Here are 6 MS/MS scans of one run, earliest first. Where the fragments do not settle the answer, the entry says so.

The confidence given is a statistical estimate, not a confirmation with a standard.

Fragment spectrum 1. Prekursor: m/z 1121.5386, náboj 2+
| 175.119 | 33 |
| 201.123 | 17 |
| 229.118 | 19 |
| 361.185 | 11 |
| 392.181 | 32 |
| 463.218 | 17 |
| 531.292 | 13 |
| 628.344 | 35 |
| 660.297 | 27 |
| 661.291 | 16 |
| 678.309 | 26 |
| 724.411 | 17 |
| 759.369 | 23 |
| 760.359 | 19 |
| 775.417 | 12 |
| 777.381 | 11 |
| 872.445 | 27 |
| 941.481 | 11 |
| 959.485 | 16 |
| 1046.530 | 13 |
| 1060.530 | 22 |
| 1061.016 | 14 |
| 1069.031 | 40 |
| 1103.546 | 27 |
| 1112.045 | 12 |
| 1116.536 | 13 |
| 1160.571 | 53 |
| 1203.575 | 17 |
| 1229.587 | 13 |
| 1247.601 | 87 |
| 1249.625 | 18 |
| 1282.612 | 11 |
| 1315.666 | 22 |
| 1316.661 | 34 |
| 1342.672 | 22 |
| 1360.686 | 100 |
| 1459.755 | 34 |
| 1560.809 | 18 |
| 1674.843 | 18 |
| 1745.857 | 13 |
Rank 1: SLSDEKEAVTQQLTEFEMR selected as M+1
P(correct): 0.30
Also possible: EMGKTAQVC[+57.0215]FAFRLHC[+57.0215]MR [0.15]; none of these [0.55]
Another sequence also explains some of the peaks.
Peak labels under the best match: [(175.119, "y(1)"), (201.123, "b(2)"), (959.485, "b(9)"), (1060.530, "b(10)"), (1069.031, "y(18)-NH3²⁺"), (1112.045, "prec-H2O²⁺"), (1282.612, "y(10)")]

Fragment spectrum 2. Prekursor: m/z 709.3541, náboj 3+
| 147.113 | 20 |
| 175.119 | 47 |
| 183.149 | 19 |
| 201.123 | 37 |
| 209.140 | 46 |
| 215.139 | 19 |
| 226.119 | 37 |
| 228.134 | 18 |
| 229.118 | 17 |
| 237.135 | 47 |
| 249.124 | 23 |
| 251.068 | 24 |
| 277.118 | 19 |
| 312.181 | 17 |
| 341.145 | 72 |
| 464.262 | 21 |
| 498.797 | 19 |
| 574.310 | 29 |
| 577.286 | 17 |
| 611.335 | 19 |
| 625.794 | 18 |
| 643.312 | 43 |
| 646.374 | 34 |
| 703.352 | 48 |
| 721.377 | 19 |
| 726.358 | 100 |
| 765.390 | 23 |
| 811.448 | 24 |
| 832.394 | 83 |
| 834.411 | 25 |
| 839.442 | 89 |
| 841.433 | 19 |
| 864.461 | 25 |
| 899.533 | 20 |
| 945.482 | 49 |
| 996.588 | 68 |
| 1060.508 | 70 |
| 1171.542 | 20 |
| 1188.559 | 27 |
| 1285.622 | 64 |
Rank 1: HVINFDLPQDIEEYVHR selected as M+2
P(correct): 0.99
Peak labels: [(175.119, "y(1)"), (201.123, "internal-DL-CO"), (209.140, "a(2)"), (226.119, "internal-PQ"), (228.134, "internal-IN"), (229.118, "internal-DL"), (237.135, "b(2)"), (312.181, "y(2)"), (341.145, "internal-PQD"), (464.262, "b(4)"), (574.310, "y(4)"), (611.335, "b(5)"), (643.312, "y(10)²⁺"), (703.352, "y(5)"), (726.358, "b(6)"), (811.448, "a(7)"), (832.394, "y(6)"), (839.442, "b(7)"), (945.482, "y(7)"), (1060.508, "y(8)"), (1171.542, "y(9)-NH3"), (1188.559, "y(9)"), (1285.622, "y(10)")]

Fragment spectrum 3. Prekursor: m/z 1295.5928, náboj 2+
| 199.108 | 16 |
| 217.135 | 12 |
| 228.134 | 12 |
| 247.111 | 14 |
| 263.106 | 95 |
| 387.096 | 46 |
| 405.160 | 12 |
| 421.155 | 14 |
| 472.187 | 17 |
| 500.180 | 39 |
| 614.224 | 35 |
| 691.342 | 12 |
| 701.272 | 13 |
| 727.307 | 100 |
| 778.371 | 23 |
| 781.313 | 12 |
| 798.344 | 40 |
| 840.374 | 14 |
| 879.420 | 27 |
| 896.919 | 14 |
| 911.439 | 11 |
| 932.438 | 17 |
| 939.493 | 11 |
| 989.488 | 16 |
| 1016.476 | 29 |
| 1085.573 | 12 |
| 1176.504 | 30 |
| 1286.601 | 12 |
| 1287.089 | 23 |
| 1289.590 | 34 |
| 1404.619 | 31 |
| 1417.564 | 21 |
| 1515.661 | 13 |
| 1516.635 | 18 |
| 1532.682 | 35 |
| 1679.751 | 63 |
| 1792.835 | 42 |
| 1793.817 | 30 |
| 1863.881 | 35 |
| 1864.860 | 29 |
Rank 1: C[+57.0215]N[-17.0265]EINLALFQDLC[+57.0215]HTSSEQTAR
P(correct): 0.75
Also possible: none of these [0.25]
Peak labels: [(228.134, "internal-IN"), (387.096, "b(3)"), (405.160, "internal-TSSE"), (472.187, "a(4)"), (500.180, "b(4)"), (614.224, "b(5)"), (691.342, "y(6)"), (727.307, "b(6)"), (778.371, "y(7)"), (781.313, "b(7)-NH3"), (798.344, "b(7)"), (840.374, "y(14)²⁺"), (879.420, "y(8)"), (896.919, "y(15)²⁺"), (911.439, "b(8)"), (932.438, "y(16)²⁺"), (1016.476, "y(9)"), (1176.504, "y(10)"), (1286.601, "prec-H2O²⁺"), (1287.089, "prec-NH3²⁺"), (1289.590, "y(11)"), (1404.619, "y(12)"), (1515.661, "y(13)-NH3"), (1532.682, "y(13)"), (1679.751, "y(14)"), (1792.835, "y(15)"), (1863.881, "y(16)")]

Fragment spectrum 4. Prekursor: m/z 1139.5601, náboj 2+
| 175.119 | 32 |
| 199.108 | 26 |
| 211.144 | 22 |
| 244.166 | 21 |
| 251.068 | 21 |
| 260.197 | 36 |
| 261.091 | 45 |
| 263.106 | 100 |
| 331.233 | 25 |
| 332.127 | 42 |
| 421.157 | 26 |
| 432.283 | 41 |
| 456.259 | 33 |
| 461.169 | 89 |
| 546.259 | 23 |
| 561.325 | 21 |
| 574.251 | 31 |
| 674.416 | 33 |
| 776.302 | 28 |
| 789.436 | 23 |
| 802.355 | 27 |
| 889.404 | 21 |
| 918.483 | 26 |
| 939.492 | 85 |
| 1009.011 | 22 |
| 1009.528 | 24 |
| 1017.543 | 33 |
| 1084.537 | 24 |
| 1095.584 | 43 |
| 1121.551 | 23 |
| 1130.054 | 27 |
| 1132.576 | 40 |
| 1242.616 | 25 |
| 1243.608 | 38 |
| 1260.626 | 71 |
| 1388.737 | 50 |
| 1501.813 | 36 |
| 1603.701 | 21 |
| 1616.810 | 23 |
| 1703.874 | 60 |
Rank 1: MEAEISDLKQDVEDLETALK selected as M+1
P(correct): 0.99
Peak labels: [(260.197, "y(2)"), (261.091, "b(2)"), (331.233, "y(3)"), (332.127, "b(3)"), (432.283, "y(4)"), (461.169, "b(4)"), (546.259, "a(5)"), (561.325, "y(5)"), (574.251, "b(5)"), (674.416, "y(6)"), (776.302, "b(7)"), (789.436, "y(7)"), (802.355, "b(14)²⁺"), (889.404, "b(8)"), (918.483, "y(8)"), (1009.011, "y(18)²⁺"), (1017.543, "y(9)"), (1130.054, "prec-H2O²⁺"), (1132.576, "y(10)"), (1242.616, "y(11)-H2O"), (1243.608, "y(11)-NH3"), (1260.626, "y(11)"), (1388.737, "y(12)"), (1501.813, "y(13)"), (1603.701, "b(14)"), (1616.810, "y(14)"), (1703.874, "y(15)")]

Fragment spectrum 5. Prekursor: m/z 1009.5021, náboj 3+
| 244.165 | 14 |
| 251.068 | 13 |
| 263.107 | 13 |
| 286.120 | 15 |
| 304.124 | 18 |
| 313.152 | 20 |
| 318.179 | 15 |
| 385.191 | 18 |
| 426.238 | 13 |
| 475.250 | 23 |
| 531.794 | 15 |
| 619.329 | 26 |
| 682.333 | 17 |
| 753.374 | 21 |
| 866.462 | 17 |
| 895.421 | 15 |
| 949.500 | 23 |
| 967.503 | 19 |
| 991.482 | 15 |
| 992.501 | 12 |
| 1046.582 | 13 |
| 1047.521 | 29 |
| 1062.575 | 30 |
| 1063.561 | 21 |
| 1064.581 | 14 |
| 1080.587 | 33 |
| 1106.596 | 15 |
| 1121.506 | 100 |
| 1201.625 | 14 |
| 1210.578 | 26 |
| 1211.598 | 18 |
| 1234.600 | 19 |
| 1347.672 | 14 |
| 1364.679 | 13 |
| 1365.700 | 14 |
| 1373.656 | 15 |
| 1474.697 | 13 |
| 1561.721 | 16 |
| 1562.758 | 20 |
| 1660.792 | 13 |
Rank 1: HAM[+15.9949]NVLALTLPGMVSTYYGEEIGMLNGK selected as M+1
P(correct): 0.90
Peak labels: [(318.179, "y(3)"), (385.191, "internal-PGMV"), (475.250, "b(9)-H2O²⁺"), (531.794, "b(10)-H2O²⁺"), (619.329, "y(6)"), (682.333, "b(6)"), (753.374, "b(7)"), (866.462, "b(8)"), (949.500, "b(9)-H2O"), (967.503, "b(9)"), (1047.521, "y(10)"), (1062.575, "b(10)-H2O"), (1063.561, "b(10)-NH3"), (1080.587, "b(10)"), (1210.578, "y(11)"), (1347.672, "b(13)-H2O"), (1365.700, "b(13)"), (1373.656, "y(12)"), (1474.697, "y(13)"), (1561.721, "y(14)"), (1660.792, "y(15)")]

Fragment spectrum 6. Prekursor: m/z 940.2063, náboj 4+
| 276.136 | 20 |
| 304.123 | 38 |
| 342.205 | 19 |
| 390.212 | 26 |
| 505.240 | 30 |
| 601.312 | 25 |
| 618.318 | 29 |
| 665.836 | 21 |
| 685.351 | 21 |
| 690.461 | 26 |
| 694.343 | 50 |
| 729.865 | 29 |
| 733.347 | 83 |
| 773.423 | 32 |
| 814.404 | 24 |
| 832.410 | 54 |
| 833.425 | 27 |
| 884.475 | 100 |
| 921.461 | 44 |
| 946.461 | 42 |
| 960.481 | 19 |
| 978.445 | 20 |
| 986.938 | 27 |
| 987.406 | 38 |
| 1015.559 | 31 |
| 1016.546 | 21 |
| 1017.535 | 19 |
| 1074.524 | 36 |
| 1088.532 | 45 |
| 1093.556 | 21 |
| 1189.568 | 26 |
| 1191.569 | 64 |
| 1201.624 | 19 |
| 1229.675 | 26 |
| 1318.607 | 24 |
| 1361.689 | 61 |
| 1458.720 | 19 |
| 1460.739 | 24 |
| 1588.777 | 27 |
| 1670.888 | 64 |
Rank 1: TLPYLVSNVIELLDVDPQDNAEEDGANVDLDSQR selected as M+1
P(correct): 0.80
Also possible: none of these [0.20]
Peak labels: [(342.205, "internal-VIE"), (390.212, "y(3)"), (505.240, "y(4)"), (618.318, "y(5)"), (733.347, "y(6)"), (814.404, "y(7)-H2O"), (832.410, "y(7)"), (946.461, "y(8)"), (986.938, "y(18)²⁺"), (1074.524, "y(10)"), (1189.568, "y(11)"), (1229.675, "b(11)"), (1318.607, "y(12)")]

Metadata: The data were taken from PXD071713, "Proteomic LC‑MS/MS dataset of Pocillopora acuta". Sample from Pocillopora acuta. The protease here was trypsin. Spectra from Q Exactive HF, fragmentation method HCD.